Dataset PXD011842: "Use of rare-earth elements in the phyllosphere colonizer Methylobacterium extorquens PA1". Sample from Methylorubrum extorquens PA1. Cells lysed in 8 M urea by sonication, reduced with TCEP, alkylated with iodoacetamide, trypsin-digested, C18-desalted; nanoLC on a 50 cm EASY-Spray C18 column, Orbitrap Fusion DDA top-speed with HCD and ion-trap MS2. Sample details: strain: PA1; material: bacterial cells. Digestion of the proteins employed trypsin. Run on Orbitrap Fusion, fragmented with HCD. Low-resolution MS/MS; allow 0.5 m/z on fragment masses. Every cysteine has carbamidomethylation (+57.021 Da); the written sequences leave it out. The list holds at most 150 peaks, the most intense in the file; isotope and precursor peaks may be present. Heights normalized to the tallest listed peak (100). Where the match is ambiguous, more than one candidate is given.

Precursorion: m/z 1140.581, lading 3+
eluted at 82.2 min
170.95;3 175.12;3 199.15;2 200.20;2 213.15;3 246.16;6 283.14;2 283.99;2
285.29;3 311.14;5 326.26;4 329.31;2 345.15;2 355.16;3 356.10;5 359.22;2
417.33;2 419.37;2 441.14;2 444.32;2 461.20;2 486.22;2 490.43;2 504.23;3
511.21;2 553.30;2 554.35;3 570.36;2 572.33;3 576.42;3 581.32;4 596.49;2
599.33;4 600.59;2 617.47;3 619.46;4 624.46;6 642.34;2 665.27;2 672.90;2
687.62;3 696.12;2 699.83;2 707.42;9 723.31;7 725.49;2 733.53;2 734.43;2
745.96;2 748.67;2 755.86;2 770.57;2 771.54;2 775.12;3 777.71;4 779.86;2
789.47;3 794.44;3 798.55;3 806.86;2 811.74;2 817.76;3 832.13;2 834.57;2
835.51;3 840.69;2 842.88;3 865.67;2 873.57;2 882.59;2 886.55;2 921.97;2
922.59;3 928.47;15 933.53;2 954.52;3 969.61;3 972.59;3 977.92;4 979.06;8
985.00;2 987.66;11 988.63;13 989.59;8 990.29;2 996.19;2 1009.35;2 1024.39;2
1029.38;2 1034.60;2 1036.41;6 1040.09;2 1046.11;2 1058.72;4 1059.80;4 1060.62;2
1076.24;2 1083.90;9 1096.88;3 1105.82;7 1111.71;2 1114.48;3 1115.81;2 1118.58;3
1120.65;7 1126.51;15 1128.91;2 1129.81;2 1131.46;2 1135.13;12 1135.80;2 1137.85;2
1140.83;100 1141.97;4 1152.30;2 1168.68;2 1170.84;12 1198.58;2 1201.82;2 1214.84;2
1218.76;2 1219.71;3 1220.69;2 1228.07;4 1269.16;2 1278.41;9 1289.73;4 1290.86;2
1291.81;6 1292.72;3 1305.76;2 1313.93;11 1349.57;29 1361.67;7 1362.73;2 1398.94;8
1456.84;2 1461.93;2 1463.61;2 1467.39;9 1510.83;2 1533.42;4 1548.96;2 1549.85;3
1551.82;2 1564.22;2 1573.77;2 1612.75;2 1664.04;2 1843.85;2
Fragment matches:
  175.12 y1
  356.10 b3
  444.32 y7²⁺
  707.42 y12²⁺
  723.31 b6
  789.47 b15²⁺
  794.44 b7
  842.88 y15²⁺
  886.55 y16²⁺
  921.97 y17²⁺
  1036.41 y19²⁺
  1046.11 y30³⁺
  1083.90 y31³⁺
  1170.84 y22²⁺
  1228.07 y23²⁺
  1278.41 y24²⁺ or b12
  1313.93 y25²⁺
  1349.57 b13
  1398.94 y27²⁺
  1467.39 y28²⁺
Proposed sequence: [+43.0058]-QIAMHVAATNPTALDASGVDQAVVERESNILR
Match confidence: probable
Mods: carbamylation on the N-terminus | Monoisotopic mass: 3418.7263 Da | Matched intensity: 22% | Bonds covered: 16 of 31 | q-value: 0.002 | Organism: Methylorubrum extorquens